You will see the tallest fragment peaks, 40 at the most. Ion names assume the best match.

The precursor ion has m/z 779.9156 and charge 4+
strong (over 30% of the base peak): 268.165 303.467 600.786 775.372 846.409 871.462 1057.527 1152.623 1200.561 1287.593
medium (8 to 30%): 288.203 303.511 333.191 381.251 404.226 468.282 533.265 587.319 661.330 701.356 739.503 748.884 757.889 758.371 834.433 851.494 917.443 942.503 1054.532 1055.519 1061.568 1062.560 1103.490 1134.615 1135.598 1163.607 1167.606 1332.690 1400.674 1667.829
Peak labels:
  333.191 y3 +SAR
  404.226 y4 +A
  533.265 y5 +E
  661.330 y6 +Q
  775.372 y7 +N
  846.409 y8 +A
  917.443 y9 +A
  1103.490 y11 +GE
  1200.561 y12 +P
  600.786 y12(2+)
  1287.593 y13 +S
  1400.674 y14 +L
  1667.829 y17 +PVA
  834.433 y17(2+)
  851.494 b9
  1152.623 b12 +TEA
  1134.615 b12-18
  1135.598 b12-17
  1332.690 b14-18
  268.165 int(PVA)
  381.251 int(PVAL)
  468.282 int(PVALS)
Putative peptide: LGSPVANLVTEAPTVPVALSPGEAANQEASAR
Estimated probability: 0.90
Modified residues: none
Elemental formula: C134H222N38O47
Monoisotopic mass: 3115.6150 Da
Precursor error: +5.9 ppm
Share of listed intensity explained: 59%
Bonds covered: 14 of 31
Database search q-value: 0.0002
Taxon: Drosophila melanogaster
Observed mass: 3115.633 Da
Order not shown by the fragments: L1-V9, T10-A12, P13-V15, P16-A18, G22-E23, S30-R32
Likely co-fragmented peptide: M(ox)LLELTHEAIIDAGLNPSDLR (3+), giving y2 288.203, y5 587.319, y6 701.356, y8 871.462, y9 942.503, b9 1054.532, y10 1057.527, b10 1167.606

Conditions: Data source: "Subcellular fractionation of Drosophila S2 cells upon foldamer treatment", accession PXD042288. The sample comes from Drosophila melanogaster. Experimental condition: material: cultured cells; medium: Schneider's Drosophila medium; time: 48 h. The peptides result from digestion with trypsin. Fragment spectra were generated by HCD and measured on Q Exactive HF.